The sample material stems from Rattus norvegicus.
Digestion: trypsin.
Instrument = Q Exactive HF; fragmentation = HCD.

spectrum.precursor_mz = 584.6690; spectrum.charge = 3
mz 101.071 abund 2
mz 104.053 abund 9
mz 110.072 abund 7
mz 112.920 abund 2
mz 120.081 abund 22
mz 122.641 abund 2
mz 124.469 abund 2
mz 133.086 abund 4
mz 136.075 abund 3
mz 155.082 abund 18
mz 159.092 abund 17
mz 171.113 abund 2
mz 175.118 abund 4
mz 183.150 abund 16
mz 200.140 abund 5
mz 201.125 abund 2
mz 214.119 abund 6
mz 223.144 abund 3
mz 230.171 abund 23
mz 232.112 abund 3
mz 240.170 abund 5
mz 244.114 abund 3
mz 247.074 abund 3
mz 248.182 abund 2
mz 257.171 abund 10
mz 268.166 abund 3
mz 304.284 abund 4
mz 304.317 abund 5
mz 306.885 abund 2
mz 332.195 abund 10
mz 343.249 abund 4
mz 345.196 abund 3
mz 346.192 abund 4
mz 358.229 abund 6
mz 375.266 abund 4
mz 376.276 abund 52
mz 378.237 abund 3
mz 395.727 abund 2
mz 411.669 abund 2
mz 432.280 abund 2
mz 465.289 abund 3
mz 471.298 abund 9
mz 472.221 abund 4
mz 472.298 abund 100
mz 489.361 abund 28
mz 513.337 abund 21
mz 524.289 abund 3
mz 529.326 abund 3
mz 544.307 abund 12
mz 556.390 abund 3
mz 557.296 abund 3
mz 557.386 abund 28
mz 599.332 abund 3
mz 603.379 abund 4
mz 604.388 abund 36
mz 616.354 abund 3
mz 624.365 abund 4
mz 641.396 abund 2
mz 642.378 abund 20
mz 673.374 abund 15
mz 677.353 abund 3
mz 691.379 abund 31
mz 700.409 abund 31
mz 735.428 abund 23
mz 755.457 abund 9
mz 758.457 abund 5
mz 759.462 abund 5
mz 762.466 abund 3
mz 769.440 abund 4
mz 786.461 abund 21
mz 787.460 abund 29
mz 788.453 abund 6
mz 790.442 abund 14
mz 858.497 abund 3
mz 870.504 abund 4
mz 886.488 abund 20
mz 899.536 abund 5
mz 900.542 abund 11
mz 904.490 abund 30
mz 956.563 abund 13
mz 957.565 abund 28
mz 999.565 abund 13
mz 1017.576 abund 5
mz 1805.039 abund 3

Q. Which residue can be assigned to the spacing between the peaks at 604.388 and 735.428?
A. It works out to 131.040, which fits methionine (M) (residue mass 131.040).

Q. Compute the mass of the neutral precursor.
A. 1750.985 Da, the result of (m/z minus 1.00728) times 3.

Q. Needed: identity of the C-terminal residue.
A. K, lysine.

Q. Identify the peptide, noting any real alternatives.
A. (tmt)-QWFVNIMDIK(tmt)
Certainty: 99%

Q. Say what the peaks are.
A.
y1	376.276
y2	489.361
y3	604.388
y4	735.428
b1	358.229
b2	544.307
b3	691.379
b4	790.442
b5	904.490
b6	1017.576
b6-H2O	999.565
imm Q	101.071
imm M	104.053
imm F	120.081
imm W	159.092
tag ion	230.171
Looks chimeric with: (tmt)-ELIDWLIEHK(tmt) (3+), giving b2 472.298, y2 513.337, y3 642.378, b4 700.409, y4 755.457, b5 886.488